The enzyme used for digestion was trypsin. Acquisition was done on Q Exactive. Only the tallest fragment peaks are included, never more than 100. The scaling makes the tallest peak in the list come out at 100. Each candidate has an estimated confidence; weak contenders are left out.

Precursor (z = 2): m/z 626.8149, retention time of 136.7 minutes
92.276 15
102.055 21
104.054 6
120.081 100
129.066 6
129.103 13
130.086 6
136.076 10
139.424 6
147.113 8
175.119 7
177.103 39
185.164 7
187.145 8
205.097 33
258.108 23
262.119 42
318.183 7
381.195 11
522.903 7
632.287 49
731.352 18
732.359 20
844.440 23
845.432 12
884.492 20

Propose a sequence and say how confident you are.
1. GFGFIVPDDGTK, 0.99

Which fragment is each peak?
120.081 immonium F
632.287 y6
262.119 b3
177.103 a2
205.097 b2
844.440 y8
731.352 y7
129.103 y1-H2O
147.113 y1
318.183 internal-GFI
130.086 y1-NH3